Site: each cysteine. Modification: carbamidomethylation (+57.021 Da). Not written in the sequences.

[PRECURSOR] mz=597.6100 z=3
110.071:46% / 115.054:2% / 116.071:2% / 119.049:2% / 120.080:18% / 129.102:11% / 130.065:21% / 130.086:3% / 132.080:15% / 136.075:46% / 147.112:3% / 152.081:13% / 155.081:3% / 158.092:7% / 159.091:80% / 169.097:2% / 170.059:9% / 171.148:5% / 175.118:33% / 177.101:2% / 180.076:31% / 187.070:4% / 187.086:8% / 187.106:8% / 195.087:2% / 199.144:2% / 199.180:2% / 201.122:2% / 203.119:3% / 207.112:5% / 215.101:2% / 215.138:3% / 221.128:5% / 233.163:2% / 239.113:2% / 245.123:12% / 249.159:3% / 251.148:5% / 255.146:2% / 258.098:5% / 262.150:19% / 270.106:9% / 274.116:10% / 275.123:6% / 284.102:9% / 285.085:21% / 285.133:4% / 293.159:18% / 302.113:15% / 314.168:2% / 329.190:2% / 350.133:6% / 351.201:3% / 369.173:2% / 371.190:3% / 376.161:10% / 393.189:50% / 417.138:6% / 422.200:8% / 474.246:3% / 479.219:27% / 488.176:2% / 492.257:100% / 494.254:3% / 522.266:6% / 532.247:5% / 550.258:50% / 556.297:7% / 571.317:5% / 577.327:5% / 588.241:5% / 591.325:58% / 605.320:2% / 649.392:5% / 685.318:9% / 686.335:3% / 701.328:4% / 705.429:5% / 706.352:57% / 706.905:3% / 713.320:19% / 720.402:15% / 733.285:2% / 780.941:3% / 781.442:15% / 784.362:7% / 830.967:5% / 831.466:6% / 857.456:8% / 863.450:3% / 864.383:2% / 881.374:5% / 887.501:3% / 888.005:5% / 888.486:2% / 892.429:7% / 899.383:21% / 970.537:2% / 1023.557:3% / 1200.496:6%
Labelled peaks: y1 = 175.118, y2 = 262.150, y3 = 393.189, y4 = 492.257, y5 = 591.325, y6 = 706.352, y7 = 892.429, b1 = 180.076, b2 = 293.159, b3 = 422.200, b4 = 479.219, b5 = 550.258, b6 = 713.320, b7 = 784.362, b8 = 899.383, b10 = 1200.496, y1-NH3 = 158.092, y2-NH3 = 245.123, y3-NH3 = 376.161, y4-H2O = 474.246, b5-H2O = 532.247, b8-H2O = 881.374, a1 = 152.081, a5 = 522.266, internal VV-CO = 171.148, internal EG = 187.070, internal DV-CO = 187.106, internal VV = 199.144, internal DV = 215.101, internal DW-CO = 274.116, internal DW = 302.113, internal DVV = 314.168, internal YAD = 350.133, internal LEGA = 371.190, internal DWD = 417.138, internal ADWD = 488.176, Imm-H = 110.071, Imm-Y = 136.075, Imm-W = 159.091
Interpretation: [Acetyl]-HLEGAYADWDVVMSR, 0.99
Modifications: acetylation on the N-terminus; Chemical formula: C79H115N21O25S; Precursor mass error: -0.7 ppm; Bond coverage: 14 of 14; Protein: Gamma-butyrobetaine dioxygenase (BBOX1, O75936); Taxon: Homo sapiens

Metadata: This sample is of Homo sapiens origin. The protease here was trypsin. Spectra were acquired by HCD fragmentation.